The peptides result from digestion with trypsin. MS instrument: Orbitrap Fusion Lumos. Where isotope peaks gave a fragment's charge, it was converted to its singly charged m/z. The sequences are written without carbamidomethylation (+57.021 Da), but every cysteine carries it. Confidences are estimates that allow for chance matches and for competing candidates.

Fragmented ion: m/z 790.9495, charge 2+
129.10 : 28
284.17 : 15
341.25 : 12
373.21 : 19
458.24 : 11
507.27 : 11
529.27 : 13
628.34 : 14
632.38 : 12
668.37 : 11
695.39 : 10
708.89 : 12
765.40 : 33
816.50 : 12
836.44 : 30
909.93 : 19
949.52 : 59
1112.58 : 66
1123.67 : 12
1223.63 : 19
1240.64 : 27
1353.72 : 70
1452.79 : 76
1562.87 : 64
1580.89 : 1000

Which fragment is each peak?
284.17 y2, 458.24 y4, 529.27 y5, 628.34 y6, 765.40 y7, 836.44 y8, 949.52 y9, 1112.58 y10, 1240.64 y11, 1353.72 y12, 1452.79 y13, 341.25 b3, 632.38 b5, 816.50 b7, 1123.67 b10, 129.10 y1-H2O, 668.37 y12-H2O^2, 708.89 b13-H2O^2, 1580.89 precursor

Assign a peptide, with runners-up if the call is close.
KVIQYLAHVASSHK
Posterior probability: 99%
Could also be: -

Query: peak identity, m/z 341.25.
The ion b3 accounts for m/z 341.25: the first 3 residues (KVI), charge 1+.